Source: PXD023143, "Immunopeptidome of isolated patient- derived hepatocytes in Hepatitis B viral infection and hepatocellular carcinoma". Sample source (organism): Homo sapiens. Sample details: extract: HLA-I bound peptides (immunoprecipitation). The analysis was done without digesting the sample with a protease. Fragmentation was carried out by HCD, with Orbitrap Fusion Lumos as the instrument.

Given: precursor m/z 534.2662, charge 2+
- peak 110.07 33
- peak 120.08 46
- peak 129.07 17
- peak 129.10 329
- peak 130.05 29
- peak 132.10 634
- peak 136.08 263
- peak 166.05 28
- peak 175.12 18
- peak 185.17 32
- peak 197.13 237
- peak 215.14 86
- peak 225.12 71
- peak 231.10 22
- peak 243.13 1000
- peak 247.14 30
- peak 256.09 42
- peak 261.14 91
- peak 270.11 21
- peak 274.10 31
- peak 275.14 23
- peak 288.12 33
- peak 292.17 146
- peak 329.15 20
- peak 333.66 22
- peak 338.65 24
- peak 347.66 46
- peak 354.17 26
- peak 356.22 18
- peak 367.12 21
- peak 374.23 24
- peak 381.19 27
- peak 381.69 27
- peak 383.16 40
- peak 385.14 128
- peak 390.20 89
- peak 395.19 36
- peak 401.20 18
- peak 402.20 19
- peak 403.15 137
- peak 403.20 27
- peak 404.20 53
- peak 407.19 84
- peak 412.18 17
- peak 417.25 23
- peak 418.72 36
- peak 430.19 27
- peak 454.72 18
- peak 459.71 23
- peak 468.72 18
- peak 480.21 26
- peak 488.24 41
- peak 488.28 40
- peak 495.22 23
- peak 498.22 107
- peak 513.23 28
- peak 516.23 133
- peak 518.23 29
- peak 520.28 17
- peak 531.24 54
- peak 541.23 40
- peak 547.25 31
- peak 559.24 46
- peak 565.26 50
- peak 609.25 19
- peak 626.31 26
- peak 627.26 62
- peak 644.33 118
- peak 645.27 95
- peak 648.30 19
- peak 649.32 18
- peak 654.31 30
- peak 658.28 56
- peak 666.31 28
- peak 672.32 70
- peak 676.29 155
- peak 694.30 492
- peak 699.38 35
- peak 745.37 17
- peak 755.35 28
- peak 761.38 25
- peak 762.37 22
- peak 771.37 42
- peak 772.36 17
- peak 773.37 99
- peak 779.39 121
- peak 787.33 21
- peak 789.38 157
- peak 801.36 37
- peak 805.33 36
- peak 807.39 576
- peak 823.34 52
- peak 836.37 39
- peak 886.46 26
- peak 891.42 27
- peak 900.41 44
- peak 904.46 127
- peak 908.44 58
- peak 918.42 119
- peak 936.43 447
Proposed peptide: YKDGTELEL, probability 0.99
Modifications: none | Chemical formula: C47H74N10O18 | Share of listed intensity explained: 62% | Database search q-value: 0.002 | Protein match: Delta(14)-sterol reductase LBR (LBR, Q14739) | Species: Homo sapiens | Order not fixed by the main ion series: G4-T5
Marked peaks: {"y(1)": 132.10, "y(2)": 261.14, "y(3)": 374.23, "y(8)": 904.46, "b(2)": 292.17, "b(3)": 407.19, "b(5)": 565.26, "b(6)": 694.30, "b(6)²⁺": 347.66, "b(7)": 807.39, "b(7)²⁺": 404.20, "b(8)": 936.43, "b(8)²⁺": 468.72, "y(2)-H2O": 243.13, "y(3)-H2O": 356.22, "y(8)-H2O": 886.46, "b(2)-NH3": 275.14, "b(5)-H2O": 547.25, "b(6)-H2O": 676.29, "b(6)-H2O²⁺": 338.65, "b(7)-H2O": 789.38, "b(7)-H2O²⁺": 395.19, "b(8)-H2O": 918.42, "b(8)-H2O²⁺": 459.71, "a(6)": 666.31, "a(7)": 779.39, "a(8)": 908.44, "int TE": 231.10, "int DGT-H2O": 256.09, "int GTE-H2O": 270.11, "int DGT": 274.10, "int GTE": 288.12, "int GTEL": 401.20, "int KDGT": 402.20, "int DGTE": 403.15, "Imm-Y": 136.08}